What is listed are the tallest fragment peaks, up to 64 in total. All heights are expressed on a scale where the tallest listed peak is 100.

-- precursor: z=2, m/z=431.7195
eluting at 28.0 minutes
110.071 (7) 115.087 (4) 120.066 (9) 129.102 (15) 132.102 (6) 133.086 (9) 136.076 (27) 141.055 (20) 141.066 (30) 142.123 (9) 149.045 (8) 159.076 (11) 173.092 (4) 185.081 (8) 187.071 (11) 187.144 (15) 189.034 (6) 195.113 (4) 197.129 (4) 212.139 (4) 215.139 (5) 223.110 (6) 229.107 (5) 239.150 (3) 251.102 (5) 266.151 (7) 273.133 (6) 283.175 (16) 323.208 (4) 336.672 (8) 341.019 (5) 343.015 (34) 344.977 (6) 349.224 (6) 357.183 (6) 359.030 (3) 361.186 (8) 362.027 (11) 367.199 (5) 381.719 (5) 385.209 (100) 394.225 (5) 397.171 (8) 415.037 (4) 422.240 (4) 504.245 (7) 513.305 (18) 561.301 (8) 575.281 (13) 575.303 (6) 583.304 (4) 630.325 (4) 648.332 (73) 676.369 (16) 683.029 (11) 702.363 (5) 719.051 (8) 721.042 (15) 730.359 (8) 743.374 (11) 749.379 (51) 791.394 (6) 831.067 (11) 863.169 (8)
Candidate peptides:
1. ADYKPPAT | firm
Modified residues: none
Molecular formula: C39H59N9O13
Mass error: +1.4 ppm
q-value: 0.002
Observed mass: 861.424 Da
What each peak is:
110.071 (7)[?] 115.087 (4)[?] 120.066 (9)[y1] 129.102 (15)[?] 132.102 (6)[?] 133.086 (9)[?] 136.076 (27)[immonium Y] 141.055 (20)[?] 141.066 (30)[?] 142.123 (9)[?] 149.045 (8)[?] 159.076 (11)[a2] 173.092 (4)[y2-18] 185.081 (8)[?] 187.071 (11)[b2] 187.144 (15)[?] 189.034 (6)[?] 195.113 (4)[?] 197.129 (4)[?] 212.139 (4)[?] 215.139 (5)[?] 223.110 (6)[?] 229.107 (5)[?] 239.150 (3)[?] 251.102 (5)[?] 266.151 (7)[PPA internal] 273.133 (6)[?] 283.175 (16)[?] 323.208 (4)[KPP internal] 336.672 (8)[b6^2+] 341.019 (5)[?] 343.015 (34)[?] 344.977 (6)[?] 349.224 (6)[?] 357.183 (6)[?] 359.030 (3)[?] 361.186 (8)[?] 362.027 (11)[?] 367.199 (5)[y4-18] 381.719 (5)[?] 385.209 (100)[y4] 394.225 (5)[?] 397.171 (8)[?] 415.037 (4)[?] 422.240 (4)[?] 504.245 (7)[DYKP internal] 513.305 (18)[y5] 561.301 (8)[?] 575.281 (13)[b5] 575.303 (6)[?] 583.304 (4)[?] 630.325 (4)[?] 648.332 (73)[?] 676.369 (16)[y6] 683.029 (11)[?] 702.363 (5)[?] 719.051 (8)[?] 721.042 (15)[?] 730.359 (8)[?] 743.374 (11)[b7] 749.379 (51)[?] 791.394 (6)[y7] 831.067 (11)[?] 863.169 (8)[?]

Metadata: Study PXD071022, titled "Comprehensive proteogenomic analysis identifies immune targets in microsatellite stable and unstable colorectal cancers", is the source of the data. The sample was obtained from Homo sapiens. Recorded for this sample: material: primary tumor tissue (large intestine); clinical group: colorectal adenocarcinoma; extract: HLA class I peptides (W6/32 immunoprecipitation). Protease treatment was omitted before the peptides were measured. Instrument used: Orbitrap Ascend.